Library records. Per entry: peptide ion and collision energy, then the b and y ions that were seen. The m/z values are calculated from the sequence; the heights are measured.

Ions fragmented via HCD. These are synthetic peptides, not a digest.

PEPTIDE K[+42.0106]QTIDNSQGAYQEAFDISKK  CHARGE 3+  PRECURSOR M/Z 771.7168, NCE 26
{147.1128, 5.0} y1
{299.1714, 33.0} b2
{362.2398, 7.0} y3
{400.2191, 10.0} b3
{415.2061, 6.0} b7^2
{475.3239, 6.0} y4
{479.2354, 5.0} b8^2
{507.7462, 24.0} b9^2
{513.3031, 5.0} b4
{533.2824, 3.0} y9^2
{543.2647, 5.0} b10^2
{590.3508, 6.0} y5
{614.8140, 10.0} y10^2
{624.7964, 1.0} b11^2
{628.3301, 5.0} b5
{650.3326, 5.0} y11^2
{678.8433, 10.0} y12^2
{737.4192, 10.0} y6
{742.3730, 5.0} b6
{742.8726, 2.0} y13^2
{753.3470, 6.0} b13^2
{786.3887, 7.0} y14^2
{808.4564, 13.0} y7
{829.4050, 2.0} b7
{843.4101, 9.0} y15^2
{900.9236, 31.0} y16^2
{937.4989, 20.0} y8
{957.4636, 23.0} b8
{1007.9894, 100.0} y18^2
{1014.4850, 2.0} b9
{1065.5575, 17.0} y9
{1072.0188, 10.0} y19^2
{1085.5222, 6.0} b10
{1228.6208, 18.0} y10
{1248.5854, 5.0} b11
{1299.6580, 3.0} y11
{1356.6794, 10.0} y12

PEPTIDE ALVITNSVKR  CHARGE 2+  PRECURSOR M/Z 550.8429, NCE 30
{175.1190, 9.0} y1
{185.1284, 49.0} b2
{284.1969, 43.0} b3
{352.7061, 4.0} y6^2
{397.2809, 4.0} b4
{409.2481, 5.0} y7^2
{458.7823, 4.0} y8^2
{498.3286, 2.0} b5
{603.3573, 30.0} y5
{704.4050, 100.0} y6
{817.4890, 73.0} y7
{916.5574, 29.0} y8

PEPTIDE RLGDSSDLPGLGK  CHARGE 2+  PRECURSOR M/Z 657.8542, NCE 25
{147.1128, 10.0} y1
{204.1343, 47.0} y2
{317.2183, 11.0} y3
{374.2398, 3.0} y4
{442.2408, 44.0} b4
{471.2926, 81.0} y5
{499.7487, 8.0} b10^2
{556.2908, 6.0} b11^2
{584.3766, 67.0} y6
{584.8015, 2.0} b12^2
{731.3318, 100.0} b7
{844.4159, 91.0} b8
{873.4677, 31.0} y9
{941.4687, 2.0} b9
{998.4902, 25.0} b10
{1111.5742, 42.0} b11
{1168.5957, 20.0} b12

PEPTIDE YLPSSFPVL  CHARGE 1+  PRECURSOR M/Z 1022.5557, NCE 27
{231.1703, 3.0} y2
{277.1547, 10.0} b2
{328.2231, 91.0} y3
{374.2074, 4.0} b3
{461.2395, 4.0} b4
{475.2915, 32.0} y4
{548.2715, 6.0} b5
{562.3235, 4.0} y5
{695.3399, 36.0} b6
{746.4083, 100.0} y7
{792.3926, 3.0} b7
{859.4924, 3.0} y8
{891.4611, 4.0} b8

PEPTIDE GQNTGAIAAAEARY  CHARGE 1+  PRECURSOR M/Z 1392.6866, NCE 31
{186.0873, 4.0} b2
{338.1823, 7.0} y2
{401.1779, 5.0} b4
{409.2194, 100.0} y3
{529.2365, 13.0} b6
{538.2620, 5.0} y4
{609.2991, 6.0} y5
{642.3206, 9.0} b7
{680.3362, 8.0} y6
{713.3577, 9.0} b8
{751.3734, 11.0} y7
{784.3948, 8.0} b9
{855.4319, 4.0} b10
{864.4574, 4.0} y8
{935.4945, 5.0} y9
{984.4745, 7.0} b11
{992.5160, 16.0} y10
{1055.5116, 3.0} b12
{1093.5636, 9.0} y11
{1207.6066, 5.0} y12
{1211.6127, 23.0} b13

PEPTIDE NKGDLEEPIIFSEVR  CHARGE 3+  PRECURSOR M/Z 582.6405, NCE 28
{175.1190, 4.0} y1
{243.1452, 4.0} b2
{274.1874, 12.0} y2
{319.1689, 6.0} y5^2
{329.1638, 3.0} b6^2
{375.7109, 6.0} y6^2
{393.6851, 7.0} b7^2
{403.2299, 7.0} y3
{415.1936, 7.0} b4
{442.2114, 21.0} b8^2
{480.7793, 37.0} y8^2
{490.2620, 41.0} y4
{498.7535, 4.0} b9^2
{528.2776, 10.0} b5
{555.2955, 2.0} b10^2
{637.3304, 100.0} y5
{657.3203, 22.0} b6
{750.4145, 89.0} y6
{786.3629, 66.0} b7
{863.4985, 13.0} y7
{883.4156, 3.0} b8
{960.5513, 21.0} y8
{996.4996, 40.0} b9
{1089.5939, 1.0} y9
{1109.5837, 8.0} b10

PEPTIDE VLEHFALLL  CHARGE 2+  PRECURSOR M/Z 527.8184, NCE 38
{132.1019, 49.0} y1
{213.1598, 5.0} b2
{245.1860, 22.0} y2
{313.6685, 1.0} b5^2
{342.2024, 1.0} b3
{479.2613, 26.0} b4
{626.3297, 46.0} b5
{697.3668, 100.0} b6
{810.4509, 36.0} b7
{923.5349, 2.0} b8

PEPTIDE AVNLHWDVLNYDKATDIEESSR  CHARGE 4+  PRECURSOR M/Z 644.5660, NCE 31
{171.1128, 35.2} b2
{175.1190, 38.0} y1
{262.1510, 12.7} y2
{285.1557, 11.3} b3
{349.1830, 53.5} y3
{418.7061, 12.7} b7^2
{478.2256, 100.0} y4
{535.2987, 22.5} b5
{568.2831, 21.1} y10^2
{607.2682, 88.7} y5
{625.7966, 29.6} y11^2
{707.3282, 45.1} y12^2
{720.3522, 26.8} y6
{721.3780, 33.8} b6
{726.6748, 23.9} y18^3
{764.3497, 93.0} y13^2
{802.3838, 35.2} y20^3
{820.4150, 12.7} b14^2
{820.8917, 35.2} y14^2
{835.3792, 26.8} y7
{836.4050, 66.2} b7
{870.4260, 8.5} y15^2
{870.9388, 11.3} b15^2
{927.9395, 5.6} y16^2
{928.4523, 70.4} b16^2
{935.4734, 64.8} b8
{936.4269, 45.1} y8
{984.9943, 7.0} b17^2
{1007.4640, 33.8} y9
{1020.9791, 19.7} y17^2
{1048.5575, 14.1} b9
{1089.5085, 7.0} y18^2
{1135.5590, 9.9} y10
{1162.6003, 11.3} b10
{1250.5859, 5.6} y11

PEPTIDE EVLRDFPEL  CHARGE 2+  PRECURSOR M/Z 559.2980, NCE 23
{132.1019, 46.4} y1
{229.1183, 13.1} b2
{261.1445, 3.6} y2
{358.1973, 81.0} y3
{380.7030, 11.9} b6^2
{429.2294, 22.6} b7^2
{493.7507, 27.4} b8^2
{505.2657, 4.8} y4
{613.3304, 8.3} b5
{760.3988, 100.0} b6
{776.3937, 7.1} y6
{889.4778, 36.9} y7
{986.4942, 70.2} b8

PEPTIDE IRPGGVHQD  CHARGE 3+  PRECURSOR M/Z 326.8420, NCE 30
{134.0448, 34.8} y1
{262.1034, 56.5} y2
{270.1924, 100.0} b2
{355.1668, 26.1} y7^2
{399.1623, 100.0} y3
{433.2174, 82.6} y8^2
{481.2881, 39.1} b5
{580.3566, 65.2} b6
{612.2736, 39.1} y6

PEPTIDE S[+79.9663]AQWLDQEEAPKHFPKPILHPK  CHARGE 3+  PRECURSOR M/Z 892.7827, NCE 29
{147.1128, 11.0} y1
{244.1656, 59.0} y2
{367.1013, 42.0} b3
{381.2245, 10.0} y3
{553.1807, 11.0} b4
{704.4454, 14.0} y6
{719.9377, 21.0} y12^2
{755.4563, 25.0} y13^2
{819.9775, 15.0} y14^2
{884.4988, 40.0} y15^2
{929.5931, 31.0} y8
{948.5281, 23.0} y16^2
{1006.0416, 100.0} y17^2
{1062.5836, 79.0} y18^2
{1076.6615, 17.0} y9
{1155.6233, 76.0} y19^2